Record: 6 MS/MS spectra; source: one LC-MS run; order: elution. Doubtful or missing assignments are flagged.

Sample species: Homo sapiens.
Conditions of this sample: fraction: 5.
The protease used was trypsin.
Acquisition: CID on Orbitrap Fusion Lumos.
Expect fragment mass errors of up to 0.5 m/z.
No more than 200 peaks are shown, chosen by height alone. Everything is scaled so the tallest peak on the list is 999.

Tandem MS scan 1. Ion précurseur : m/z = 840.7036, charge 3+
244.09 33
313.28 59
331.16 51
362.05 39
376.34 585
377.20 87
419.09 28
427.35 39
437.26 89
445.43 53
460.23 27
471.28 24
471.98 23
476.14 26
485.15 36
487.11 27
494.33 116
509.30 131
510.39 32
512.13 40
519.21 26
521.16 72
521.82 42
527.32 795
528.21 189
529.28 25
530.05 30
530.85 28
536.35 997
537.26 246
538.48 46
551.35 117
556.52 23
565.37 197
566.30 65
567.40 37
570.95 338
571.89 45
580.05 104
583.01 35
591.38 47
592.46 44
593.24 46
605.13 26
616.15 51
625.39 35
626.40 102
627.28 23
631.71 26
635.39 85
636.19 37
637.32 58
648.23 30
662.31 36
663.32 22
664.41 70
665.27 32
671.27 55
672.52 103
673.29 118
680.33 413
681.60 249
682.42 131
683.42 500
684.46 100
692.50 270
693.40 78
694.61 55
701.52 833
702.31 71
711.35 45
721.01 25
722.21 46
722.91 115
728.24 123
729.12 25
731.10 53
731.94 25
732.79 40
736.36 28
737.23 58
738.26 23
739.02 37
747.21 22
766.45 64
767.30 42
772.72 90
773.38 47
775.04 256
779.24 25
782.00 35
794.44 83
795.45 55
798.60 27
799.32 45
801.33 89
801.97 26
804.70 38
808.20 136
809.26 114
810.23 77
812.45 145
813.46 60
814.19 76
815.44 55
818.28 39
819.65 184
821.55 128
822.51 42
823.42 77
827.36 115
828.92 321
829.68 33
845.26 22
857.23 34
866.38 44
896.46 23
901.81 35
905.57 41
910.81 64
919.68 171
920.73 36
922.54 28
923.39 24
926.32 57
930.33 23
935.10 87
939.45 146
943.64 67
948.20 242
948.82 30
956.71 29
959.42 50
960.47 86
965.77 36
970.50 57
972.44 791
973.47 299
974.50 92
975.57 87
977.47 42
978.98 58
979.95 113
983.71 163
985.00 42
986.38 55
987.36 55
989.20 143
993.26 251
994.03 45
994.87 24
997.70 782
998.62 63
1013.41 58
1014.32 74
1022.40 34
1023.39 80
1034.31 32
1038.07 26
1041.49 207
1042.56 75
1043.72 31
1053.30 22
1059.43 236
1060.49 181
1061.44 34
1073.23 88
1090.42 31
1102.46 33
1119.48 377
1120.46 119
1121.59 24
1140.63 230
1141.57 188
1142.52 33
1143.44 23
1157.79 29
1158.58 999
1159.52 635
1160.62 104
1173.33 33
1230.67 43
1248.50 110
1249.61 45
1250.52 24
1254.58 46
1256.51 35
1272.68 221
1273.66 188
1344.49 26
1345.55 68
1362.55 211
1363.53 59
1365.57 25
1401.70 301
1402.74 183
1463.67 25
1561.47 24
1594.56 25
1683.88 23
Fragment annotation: 376.34 -> y1; 527.32 -> y2; 626.40 -> y3; 683.42 -> y4; 812.45 -> y5; 959.42 -> y6; 1119.48 -> y7; 1248.50 -> y8; 1362.55 -> y9; 775.04 -> y11^2; 331.16 -> b1; 494.33 -> b2; 565.37 -> b3; 680.33 -> b4; 972.44 -> b6; 1059.43 -> b7; 1158.58 -> b8; 580.05 -> b8^2; 1272.68 -> b9; 1401.70 -> b10; 701.52 -> b10^2; 919.68 -> b13^2; 948.20 -> b14^2; 997.70 -> b15^2; 1073.23 -> b16^2; 509.30 -> y2-18; 794.44 -> y5-18; 662.31 -> b4-18; 1041.49 -> b7-18; 570.95 -> b8-18^2; 692.50 -> b10-18^2; 377.20 -> y1 isotope; 510.39 -> y2-18 isotope; 528.21 -> y2 isotope; 566.30 -> b3 isotope; 627.28 -> y3 isotope; 684.46 -> y4 isotope; 813.46 -> y5 isotope; 973.47 -> b6 isotope; 1042.56 -> b7-18 isotope; 1060.49 -> b7 isotope; 1120.46 -> y7 isotope; 1159.52 -> b8 isotope; 1249.61 -> y8 isotope; 1273.66 -> b9 isotope; 1363.53 -> y9 isotope; 1402.74 -> b10 isotope
Candidates:
1) (tmt)-TYADYESVNEC(cam)M(ox)EGVC(triox)K(tmt), probability 90%
Formula: C98[13C]8H164N22[15N]2O40S3
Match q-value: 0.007
Species: Homo sapiens

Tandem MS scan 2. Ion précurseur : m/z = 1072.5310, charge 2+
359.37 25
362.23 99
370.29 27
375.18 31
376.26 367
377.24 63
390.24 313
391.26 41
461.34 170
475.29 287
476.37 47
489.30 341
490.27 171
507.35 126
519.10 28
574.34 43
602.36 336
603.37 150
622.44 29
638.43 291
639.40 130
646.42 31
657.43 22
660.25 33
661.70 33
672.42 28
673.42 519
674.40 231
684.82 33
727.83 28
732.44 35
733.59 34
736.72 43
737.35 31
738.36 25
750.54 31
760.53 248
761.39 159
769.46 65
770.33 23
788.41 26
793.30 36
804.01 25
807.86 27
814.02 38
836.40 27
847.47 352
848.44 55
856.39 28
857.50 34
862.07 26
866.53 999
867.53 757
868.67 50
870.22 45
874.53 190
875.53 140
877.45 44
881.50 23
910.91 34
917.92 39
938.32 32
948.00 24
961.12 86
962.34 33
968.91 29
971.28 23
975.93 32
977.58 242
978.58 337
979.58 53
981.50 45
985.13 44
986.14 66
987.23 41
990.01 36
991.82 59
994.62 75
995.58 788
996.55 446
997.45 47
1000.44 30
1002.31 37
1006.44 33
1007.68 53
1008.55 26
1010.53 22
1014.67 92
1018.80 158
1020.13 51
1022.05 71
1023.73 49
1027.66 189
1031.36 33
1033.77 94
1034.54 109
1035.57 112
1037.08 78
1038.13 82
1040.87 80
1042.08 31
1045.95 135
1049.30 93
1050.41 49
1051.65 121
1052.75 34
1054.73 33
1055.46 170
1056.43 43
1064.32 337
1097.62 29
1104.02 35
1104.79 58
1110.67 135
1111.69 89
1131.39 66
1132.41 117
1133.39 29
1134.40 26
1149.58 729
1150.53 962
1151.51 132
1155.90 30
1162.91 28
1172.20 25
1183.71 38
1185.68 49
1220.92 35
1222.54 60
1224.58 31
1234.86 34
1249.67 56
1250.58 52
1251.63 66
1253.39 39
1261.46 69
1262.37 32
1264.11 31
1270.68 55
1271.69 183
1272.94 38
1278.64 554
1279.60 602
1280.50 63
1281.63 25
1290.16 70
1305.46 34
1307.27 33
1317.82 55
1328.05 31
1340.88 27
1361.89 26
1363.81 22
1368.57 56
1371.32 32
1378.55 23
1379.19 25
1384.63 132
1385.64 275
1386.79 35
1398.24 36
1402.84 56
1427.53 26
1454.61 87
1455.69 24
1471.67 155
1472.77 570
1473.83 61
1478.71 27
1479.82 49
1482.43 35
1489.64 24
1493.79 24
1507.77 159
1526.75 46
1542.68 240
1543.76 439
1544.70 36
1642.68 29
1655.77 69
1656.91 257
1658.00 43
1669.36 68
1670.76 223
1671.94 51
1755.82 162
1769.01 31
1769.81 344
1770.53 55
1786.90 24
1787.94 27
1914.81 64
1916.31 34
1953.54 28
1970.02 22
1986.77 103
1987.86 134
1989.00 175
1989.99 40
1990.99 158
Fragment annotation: 376.26 -> y1; 475.29 -> y2; 638.43 -> y3; 769.46 -> y4; 866.53 -> y5; 995.58 -> y6; 1110.67 -> y7; 1270.68 -> y8; 1384.63 -> y9; 1471.67 -> y10; 1542.68 -> y11; 1655.77 -> y12; 390.24 -> b1; 489.30 -> b2; 602.36 -> b3; 673.42 -> b4; 760.53 -> b5; 874.53 -> b6; 1034.54 -> b7; 1149.58 -> b8; 1278.64 -> b9; 977.58 -> y6-18; 978.58 -> y6-17; 1454.61 -> y10-17; 856.39 -> b6-18; 857.50 -> b6-17; 1489.64 -> b11-17; 362.23 -> a1; 461.34 -> a2; 574.34 -> a3; 732.44 -> a5; 377.24 -> y1 isotope; 391.26 -> b1 isotope; 476.37 -> y2 isotope; 603.37 -> b3 isotope; 639.40 -> y3 isotope; 674.40 -> b4 isotope; 761.39 -> b5 isotope; 770.33 -> y4 isotope; 979.58 -> y6-17 isotope; 996.55 -> y6 isotope; 1111.69 -> y7 isotope; 1455.69 -> y10-17 isotope
Candidates:
1) (tmt)-C(cam)VLASNC(cam)DEPMYVK(tmt), probability 99%
Formula: C86[13C]8H152N20[15N]2O28S3
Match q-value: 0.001
Species: Homo sapiens

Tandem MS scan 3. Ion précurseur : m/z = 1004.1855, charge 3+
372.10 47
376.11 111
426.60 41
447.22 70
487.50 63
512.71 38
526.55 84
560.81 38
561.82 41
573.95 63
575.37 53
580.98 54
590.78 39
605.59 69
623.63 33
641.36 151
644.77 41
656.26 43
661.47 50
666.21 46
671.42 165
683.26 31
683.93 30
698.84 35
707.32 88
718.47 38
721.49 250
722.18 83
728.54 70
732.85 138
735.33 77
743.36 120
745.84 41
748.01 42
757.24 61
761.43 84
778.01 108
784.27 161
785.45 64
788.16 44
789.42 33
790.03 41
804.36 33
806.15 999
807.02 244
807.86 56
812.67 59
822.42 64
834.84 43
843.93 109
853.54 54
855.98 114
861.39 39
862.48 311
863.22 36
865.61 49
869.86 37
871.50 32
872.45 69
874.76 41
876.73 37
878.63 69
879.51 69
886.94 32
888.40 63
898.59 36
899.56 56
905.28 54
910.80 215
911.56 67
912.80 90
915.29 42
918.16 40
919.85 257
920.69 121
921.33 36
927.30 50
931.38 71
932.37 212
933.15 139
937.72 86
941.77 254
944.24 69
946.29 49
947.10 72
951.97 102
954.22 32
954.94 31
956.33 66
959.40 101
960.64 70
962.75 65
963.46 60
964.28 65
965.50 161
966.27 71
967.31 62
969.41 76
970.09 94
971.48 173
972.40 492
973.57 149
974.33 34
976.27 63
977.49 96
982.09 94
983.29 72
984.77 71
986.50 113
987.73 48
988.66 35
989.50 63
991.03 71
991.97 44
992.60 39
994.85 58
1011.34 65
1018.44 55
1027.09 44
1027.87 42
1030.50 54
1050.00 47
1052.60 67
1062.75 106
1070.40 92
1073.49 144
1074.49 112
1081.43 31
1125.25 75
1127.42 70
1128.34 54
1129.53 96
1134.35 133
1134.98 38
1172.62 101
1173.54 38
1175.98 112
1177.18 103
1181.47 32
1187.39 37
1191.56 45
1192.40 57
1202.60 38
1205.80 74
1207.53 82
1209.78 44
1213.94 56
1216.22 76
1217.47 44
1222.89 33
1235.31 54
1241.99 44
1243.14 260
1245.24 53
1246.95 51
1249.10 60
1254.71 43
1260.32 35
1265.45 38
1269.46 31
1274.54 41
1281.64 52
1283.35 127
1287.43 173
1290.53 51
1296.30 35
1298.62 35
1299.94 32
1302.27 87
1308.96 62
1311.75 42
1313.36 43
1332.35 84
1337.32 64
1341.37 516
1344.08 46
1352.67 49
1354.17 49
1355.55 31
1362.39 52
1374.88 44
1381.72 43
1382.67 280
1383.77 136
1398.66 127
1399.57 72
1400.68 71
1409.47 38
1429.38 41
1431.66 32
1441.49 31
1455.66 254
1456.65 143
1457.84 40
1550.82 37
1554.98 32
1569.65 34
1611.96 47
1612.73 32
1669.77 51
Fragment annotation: 743.36 -> y6; 972.40 -> y8; 1073.49 -> y9; 1172.62 -> y10; 1398.66 -> y12; 1455.66 -> y13; 1052.60 -> b8; 1281.64 -> b11; 641.36 -> b11^2; 721.49 -> b12^2; 778.01 -> b13^2; 1611.96 -> b14; 806.15 -> b14^2; 919.85 -> b16^2; 1070.40 -> b19^2; 1134.35 -> b20^2; 973.57 -> y8 isotope; 1074.49 -> y9 isotope; 1173.54 -> y10 isotope; 1399.57 -> y12 isotope; 1456.65 -> y13 isotope
Candidates:
1) (tmt)-GLSRQPALSAAC(cam)LGPEVTTQYGGQYR via the M+1 peak, probability 90%
Formula: C127[13C]4H210N37[15N]O41S
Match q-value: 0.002
Species: Homo sapiens

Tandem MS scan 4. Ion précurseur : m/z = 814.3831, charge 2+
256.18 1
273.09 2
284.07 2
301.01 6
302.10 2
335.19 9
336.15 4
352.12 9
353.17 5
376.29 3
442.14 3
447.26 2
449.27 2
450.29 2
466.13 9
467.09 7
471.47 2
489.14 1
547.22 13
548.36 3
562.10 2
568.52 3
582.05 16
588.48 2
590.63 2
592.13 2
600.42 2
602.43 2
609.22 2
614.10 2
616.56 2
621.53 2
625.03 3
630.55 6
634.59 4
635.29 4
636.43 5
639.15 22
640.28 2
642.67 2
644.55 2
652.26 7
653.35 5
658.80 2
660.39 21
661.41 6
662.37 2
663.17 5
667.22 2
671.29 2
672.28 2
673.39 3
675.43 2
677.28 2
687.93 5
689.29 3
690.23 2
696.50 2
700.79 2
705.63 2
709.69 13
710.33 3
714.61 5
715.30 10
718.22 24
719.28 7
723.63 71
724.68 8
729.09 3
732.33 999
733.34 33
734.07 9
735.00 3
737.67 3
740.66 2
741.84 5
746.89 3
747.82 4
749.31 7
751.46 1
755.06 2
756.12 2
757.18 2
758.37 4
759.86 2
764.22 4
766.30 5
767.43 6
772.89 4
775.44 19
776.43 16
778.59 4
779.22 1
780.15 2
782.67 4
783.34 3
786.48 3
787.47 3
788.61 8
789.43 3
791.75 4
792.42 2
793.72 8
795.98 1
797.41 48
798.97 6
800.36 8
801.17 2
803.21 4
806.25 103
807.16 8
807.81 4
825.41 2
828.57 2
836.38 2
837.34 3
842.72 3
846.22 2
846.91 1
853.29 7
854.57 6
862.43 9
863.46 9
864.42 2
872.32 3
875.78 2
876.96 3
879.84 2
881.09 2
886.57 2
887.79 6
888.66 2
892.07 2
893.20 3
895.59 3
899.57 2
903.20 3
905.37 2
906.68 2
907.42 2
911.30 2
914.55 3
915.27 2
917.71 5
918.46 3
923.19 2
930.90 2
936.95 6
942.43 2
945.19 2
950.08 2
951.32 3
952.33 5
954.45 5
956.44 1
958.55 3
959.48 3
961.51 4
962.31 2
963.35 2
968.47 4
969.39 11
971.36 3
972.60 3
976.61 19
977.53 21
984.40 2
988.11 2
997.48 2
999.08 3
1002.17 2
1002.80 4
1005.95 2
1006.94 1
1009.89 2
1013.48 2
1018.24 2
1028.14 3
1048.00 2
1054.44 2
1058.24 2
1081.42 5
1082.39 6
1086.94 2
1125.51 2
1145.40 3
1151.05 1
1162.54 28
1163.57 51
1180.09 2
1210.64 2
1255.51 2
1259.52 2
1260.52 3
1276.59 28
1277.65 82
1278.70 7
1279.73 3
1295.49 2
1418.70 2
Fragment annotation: 660.39 -> b4; 1162.54 -> b8; 1276.59 -> b9; 806.25 -> prec-17^2; 661.41 -> b4 isotope
Candidates:
1) (tmt)-STELDSNWNWF, probability 90%
Formula: C72[13C]4H103N16[15N]O23
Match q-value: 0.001
Species: Homo sapiens

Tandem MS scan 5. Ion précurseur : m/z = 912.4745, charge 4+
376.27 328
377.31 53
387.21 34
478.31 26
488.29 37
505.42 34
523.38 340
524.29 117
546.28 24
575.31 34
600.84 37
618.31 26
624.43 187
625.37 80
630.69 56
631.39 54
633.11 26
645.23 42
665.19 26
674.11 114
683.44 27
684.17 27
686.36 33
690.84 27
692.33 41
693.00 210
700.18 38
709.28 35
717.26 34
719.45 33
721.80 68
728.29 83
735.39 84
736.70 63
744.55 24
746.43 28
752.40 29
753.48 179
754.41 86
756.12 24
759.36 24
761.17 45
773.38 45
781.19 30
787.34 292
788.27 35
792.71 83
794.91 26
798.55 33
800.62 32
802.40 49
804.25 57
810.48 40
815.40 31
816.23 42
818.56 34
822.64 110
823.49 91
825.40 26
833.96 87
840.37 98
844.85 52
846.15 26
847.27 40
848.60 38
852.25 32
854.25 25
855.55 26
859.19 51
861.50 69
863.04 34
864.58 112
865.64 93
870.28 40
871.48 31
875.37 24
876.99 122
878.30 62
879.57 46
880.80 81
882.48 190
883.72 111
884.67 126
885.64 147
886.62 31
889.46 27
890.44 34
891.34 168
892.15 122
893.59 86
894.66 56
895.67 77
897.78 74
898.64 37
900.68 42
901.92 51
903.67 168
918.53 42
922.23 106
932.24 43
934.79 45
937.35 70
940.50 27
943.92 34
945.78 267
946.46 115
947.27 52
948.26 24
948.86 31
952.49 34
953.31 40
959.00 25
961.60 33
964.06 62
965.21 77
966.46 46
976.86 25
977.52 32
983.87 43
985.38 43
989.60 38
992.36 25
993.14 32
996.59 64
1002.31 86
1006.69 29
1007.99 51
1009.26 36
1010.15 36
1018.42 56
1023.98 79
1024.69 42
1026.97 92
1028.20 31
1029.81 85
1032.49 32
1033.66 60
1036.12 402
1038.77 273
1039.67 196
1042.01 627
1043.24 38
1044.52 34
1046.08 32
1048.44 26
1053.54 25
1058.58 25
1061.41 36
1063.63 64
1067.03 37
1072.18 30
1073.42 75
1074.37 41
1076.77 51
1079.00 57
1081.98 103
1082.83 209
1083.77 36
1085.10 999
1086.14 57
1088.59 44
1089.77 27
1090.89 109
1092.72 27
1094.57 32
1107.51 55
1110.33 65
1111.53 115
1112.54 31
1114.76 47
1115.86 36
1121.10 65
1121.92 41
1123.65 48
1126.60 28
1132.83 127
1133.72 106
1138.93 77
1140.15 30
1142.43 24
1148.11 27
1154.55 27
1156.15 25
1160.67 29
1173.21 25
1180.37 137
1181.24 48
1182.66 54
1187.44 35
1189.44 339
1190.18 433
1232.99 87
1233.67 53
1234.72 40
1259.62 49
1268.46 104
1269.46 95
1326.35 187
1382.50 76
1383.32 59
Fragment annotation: 376.27 -> y1; 523.38 -> y2; 624.43 -> y3; 753.48 -> y4; 882.48 -> y5; 1090.89 -> y25^3; 890.44 -> b6; 977.52 -> b7; 1082.83 -> b15^2; 1189.44 -> b17^2; 1326.35 -> b20^2 or y19-18^2; 524.29 -> y2 isotope; 625.37 -> y3 isotope; 754.41 -> y4 isotope
Candidates:
1) (tmt)-M(ox)Q(deam)LAAESLQEADK(tmt)WSTLSADIEETFK(tmt) via the M+1 peak, probability 65%
2) (tmt)-M(ox)QLAAESLQ(deam)EADK(tmt)WSTLSADIEETFK(tmt) via the M+1 peak, probability 25%
Species: Homo sapiens

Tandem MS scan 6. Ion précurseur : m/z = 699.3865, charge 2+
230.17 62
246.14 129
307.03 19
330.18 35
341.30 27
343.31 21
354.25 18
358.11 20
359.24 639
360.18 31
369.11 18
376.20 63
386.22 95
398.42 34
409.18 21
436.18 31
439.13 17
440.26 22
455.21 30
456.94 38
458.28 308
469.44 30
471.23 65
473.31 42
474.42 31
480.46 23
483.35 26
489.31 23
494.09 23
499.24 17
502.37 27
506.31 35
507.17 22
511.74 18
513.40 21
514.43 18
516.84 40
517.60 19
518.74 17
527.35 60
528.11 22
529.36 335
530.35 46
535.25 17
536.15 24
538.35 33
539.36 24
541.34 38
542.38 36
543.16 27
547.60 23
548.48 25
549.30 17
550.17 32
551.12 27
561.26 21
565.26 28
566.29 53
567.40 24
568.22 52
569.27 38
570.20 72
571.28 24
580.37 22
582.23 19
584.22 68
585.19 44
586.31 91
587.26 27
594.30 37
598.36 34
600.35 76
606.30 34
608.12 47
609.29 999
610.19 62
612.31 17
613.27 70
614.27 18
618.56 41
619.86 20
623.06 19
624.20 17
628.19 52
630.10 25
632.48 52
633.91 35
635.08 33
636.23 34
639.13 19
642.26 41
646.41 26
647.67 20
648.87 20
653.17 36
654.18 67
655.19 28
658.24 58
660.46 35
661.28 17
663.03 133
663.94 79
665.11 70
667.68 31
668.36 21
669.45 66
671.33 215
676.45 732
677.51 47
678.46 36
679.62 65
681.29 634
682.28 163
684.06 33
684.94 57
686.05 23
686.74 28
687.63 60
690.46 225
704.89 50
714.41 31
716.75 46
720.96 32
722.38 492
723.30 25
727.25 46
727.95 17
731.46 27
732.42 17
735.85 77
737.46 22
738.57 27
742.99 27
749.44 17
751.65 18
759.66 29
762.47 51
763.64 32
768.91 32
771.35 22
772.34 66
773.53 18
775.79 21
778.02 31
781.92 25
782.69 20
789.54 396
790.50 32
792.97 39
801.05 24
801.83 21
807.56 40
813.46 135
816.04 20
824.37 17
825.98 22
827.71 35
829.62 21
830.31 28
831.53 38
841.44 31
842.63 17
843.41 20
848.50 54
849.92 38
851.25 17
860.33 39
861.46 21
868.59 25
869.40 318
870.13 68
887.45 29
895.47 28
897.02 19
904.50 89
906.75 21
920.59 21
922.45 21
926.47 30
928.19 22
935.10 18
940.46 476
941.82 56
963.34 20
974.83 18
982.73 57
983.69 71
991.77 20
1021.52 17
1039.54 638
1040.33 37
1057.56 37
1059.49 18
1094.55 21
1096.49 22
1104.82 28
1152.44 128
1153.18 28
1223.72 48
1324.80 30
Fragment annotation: 246.14 -> y2; 359.24 -> y3; 458.28 -> y4; 529.36 -> y5; 676.45 -> y6; 789.54 -> y7; 904.50 -> y8; 343.31 -> b1; 609.29 -> b3; 722.38 -> b4; 869.40 -> b5; 940.46 -> b6; 1039.54 -> b7; 1152.44 -> b8; 1223.72 -> b9; 922.45 -> b6-18; 690.46 -> prec-18^2; 360.18 -> y3 isotope; 530.35 -> y5 isotope; 610.19 -> b3 isotope; 677.51 -> y6 isotope; 723.30 -> b4 isotope; 790.50 -> y7 isotope
Candidates:
1) (tmt)-LC(triox)DIFAVLAR, probability 90%
Formula: C59[13C]4H105N14[15N]O18S
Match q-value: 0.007
Species: Homo sapiens